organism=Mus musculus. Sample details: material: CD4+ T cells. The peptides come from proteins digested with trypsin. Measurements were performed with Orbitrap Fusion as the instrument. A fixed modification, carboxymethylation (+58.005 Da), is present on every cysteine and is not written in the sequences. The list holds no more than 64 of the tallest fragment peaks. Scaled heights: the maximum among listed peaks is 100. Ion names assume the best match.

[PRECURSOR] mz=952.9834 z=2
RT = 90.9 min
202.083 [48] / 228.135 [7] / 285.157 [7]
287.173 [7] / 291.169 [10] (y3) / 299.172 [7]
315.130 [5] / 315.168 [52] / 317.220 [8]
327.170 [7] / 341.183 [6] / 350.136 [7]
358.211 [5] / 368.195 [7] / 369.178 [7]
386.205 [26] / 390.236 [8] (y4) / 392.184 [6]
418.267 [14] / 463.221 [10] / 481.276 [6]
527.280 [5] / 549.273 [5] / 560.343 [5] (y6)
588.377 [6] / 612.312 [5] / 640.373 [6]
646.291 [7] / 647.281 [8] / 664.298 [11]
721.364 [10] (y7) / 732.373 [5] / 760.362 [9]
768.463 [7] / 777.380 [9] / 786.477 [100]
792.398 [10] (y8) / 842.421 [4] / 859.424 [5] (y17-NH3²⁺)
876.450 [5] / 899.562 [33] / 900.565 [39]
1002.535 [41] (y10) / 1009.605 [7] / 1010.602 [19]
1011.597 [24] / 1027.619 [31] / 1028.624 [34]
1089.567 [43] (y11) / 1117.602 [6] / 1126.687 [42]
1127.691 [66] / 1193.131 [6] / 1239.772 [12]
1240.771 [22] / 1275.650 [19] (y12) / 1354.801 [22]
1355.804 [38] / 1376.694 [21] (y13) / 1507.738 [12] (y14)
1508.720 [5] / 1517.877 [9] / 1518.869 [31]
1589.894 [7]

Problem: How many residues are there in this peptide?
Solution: A total of 19 residues.

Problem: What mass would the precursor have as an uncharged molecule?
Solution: The expression (m/z − 1.00728) × 2 evaluates to 1903.952 Da.

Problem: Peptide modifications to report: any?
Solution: No, nothing to report.

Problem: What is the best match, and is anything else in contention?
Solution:
1. IGVGAMTWSPLACGIVSGK (confidence 0.99)
Apparently also in the isolation window: SNLAYDIVQLPTGLTGIK/2 at m/z 952.03, with b2 202.083, b3 315.168, y3 317.220, b4 386.205, y4 418.267, b5 549.273, y6 588.377, b6 664.298, b7 777.380, y8 786.477, b8 876.450, y9 899.562, y10 1027.619, b10 1117.602, y11 1126.687, y12 1239.772, y13 1354.801, y14 1517.877